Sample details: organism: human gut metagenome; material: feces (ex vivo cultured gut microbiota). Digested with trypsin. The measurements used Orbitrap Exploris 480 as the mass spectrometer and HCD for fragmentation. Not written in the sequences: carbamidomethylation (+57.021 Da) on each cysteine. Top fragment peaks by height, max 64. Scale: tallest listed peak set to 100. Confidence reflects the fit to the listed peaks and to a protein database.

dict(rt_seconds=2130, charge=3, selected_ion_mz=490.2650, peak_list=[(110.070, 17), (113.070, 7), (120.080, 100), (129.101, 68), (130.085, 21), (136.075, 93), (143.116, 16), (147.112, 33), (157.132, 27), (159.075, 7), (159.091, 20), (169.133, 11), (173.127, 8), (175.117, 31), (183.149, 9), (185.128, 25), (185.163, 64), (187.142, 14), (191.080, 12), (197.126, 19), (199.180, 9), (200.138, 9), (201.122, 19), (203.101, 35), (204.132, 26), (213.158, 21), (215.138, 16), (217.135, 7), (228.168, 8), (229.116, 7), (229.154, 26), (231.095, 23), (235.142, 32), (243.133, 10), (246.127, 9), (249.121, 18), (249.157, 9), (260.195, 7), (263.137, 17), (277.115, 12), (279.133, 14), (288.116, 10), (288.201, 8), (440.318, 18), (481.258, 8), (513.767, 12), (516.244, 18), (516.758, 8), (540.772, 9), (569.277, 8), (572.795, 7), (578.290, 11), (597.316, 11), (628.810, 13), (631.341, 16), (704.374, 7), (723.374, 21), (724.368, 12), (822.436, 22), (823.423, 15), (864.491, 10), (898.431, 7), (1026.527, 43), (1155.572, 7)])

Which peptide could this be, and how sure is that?
VLTEGFVSRFEGK
Match probability: 99%

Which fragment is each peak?
| m/z | ion |
|---|---|
| 120.080 | imm. F |
| 129.101 | y1-H2O+ |
| 185.163 | a2+ |
| 1026.527 | y9+ |
| 147.112 | y1+ |
| 204.132 | y2+ |
| 822.436 | y7+ |
| 213.158 | b2+ |
| 130.085 | y1-NH3+ |
| 723.374 | y6+ |
| 628.810 | y11++ |
| 513.767 | y9++ |
| 578.290 | y10++ |
| 288.116 | int. TEG |
| 569.277 | y10-H2O++ |
| 1155.572 | y10+ |